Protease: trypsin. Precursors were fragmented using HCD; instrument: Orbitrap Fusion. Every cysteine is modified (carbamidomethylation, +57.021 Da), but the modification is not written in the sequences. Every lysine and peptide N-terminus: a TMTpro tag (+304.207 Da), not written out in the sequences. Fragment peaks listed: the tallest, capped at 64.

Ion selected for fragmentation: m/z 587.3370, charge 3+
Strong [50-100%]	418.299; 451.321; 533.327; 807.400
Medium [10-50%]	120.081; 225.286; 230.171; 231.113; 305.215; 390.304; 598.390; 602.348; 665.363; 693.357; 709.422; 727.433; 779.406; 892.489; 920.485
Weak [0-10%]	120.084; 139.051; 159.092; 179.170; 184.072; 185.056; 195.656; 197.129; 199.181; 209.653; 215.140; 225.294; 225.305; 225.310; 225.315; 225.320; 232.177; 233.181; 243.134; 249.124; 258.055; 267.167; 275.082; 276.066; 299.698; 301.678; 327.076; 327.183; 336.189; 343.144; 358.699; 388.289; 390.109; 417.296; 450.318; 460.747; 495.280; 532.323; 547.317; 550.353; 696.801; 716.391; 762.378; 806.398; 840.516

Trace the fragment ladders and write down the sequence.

Precursor m/z 587.3370 at 3+ works out to 1758.989 Da neutral mass.

y series, C-terminal residue first, counted from water plus a proton (19.018):
y1 451.321: +432.303 = K(+304.21)
y2 598.390: +147.069 = F
y3 727.433: +129.043 = E
y4 840.516: +113.083 = L/I
MH+ - last y ion: 919.48 = a gap, not read here

Here is the b series, read from the N-terminus and starting from a proton (1.007):
b1 418.299: +417.292 = L/I with the terminal +304.21
b2 533.327: +115.028 = D
b3 693.357: +160.030 = C(+57.02)
b4 807.400: +114.043 = N
b5 920.485: +113.085 = L/I

The peptide in the match is IDCNLLEFK, at 1758.984 Da by calculation. Note that the steps do not separate L from I.

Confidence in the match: very strong
Ions assigned:
mz,ion
451.321,y1
598.390,y2
299.698,y2++
727.433,y3
840.516,y4
418.299,b1
533.327,b2
693.357,b3
807.400,b4
920.485,b5
709.422,y3-H2O
390.304,a1
665.363,a3
779.406,a4
892.489,a5
215.140,internal-LE-CO
243.134,internal-LE
275.082,internal-CN
276.066,internal-DC
390.109,internal-DCN
120.081,Imm-F
305.215,whole tag